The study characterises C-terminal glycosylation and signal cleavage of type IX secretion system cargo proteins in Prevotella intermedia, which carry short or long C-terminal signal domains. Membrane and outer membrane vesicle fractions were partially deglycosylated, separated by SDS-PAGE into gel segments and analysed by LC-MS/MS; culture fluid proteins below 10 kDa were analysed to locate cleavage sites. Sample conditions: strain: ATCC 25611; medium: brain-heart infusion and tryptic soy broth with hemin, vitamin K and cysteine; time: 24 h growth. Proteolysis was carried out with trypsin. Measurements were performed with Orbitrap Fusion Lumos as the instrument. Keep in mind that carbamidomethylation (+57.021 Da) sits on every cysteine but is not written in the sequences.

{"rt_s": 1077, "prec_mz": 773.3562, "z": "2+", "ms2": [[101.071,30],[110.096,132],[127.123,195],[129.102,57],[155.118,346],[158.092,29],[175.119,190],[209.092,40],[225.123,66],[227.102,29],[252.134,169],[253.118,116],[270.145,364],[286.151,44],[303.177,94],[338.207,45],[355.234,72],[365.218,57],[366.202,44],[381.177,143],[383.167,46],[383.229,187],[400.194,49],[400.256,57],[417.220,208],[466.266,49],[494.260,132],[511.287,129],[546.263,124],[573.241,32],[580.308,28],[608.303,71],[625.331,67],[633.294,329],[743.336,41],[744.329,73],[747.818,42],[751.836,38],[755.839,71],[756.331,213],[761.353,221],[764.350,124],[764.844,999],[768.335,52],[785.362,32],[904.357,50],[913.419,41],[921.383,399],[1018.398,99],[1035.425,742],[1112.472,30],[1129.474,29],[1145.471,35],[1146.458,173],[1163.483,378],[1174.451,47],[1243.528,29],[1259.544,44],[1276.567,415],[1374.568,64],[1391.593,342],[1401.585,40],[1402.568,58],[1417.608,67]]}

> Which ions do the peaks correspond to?
mz,ion
175.119,y1 +R
303.177,y2 +Q
417.220,y3 +N
546.263,y4 +E
633.294,y5 +S
761.353,y6 +Q
381.177,y6++
921.383,y7 +C
1035.425,y8 +N
1163.483,y9 +Q
1276.567,y10 +L
1391.593,y11 +D
155.118,b1 +(+26.02)-K
270.145,b2 +D
383.229,b3 +L
511.287,b4 +Q
625.331,b5 +N
785.362,b6 +C
913.419,b7 +Q
1243.528,b10 +SEN
158.092,y1-NH3
286.151,y2-NH3
400.194,y3-NH3
743.336,y6-H2O
744.329,y6-NH3
904.357,y7-NH3
1018.398,y8-NH3
1145.471,y9-H2O
1146.458,y9-NH3
573.241,y9-H2O++
1259.544,y10-NH3
1374.568,y11-NH3
252.134,b2-H2O
253.118,b2-NH3
365.218,b3-H2O
366.202,b3-NH3
494.260,b4-NH3
608.303,b5-NH3
768.335,b6-NH3
1112.472,b9-NH3
127.123,a1
355.234,a3
764.350,precursor-H2O++
764.844,precursor-NH3++
101.071,Imm-Q

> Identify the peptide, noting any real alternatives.
(+26.02)-KDLQNCQSENQR (confidence 0.90)

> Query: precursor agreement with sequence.
The calculated m/z is 773.3574, so the error is -1.5 ppm.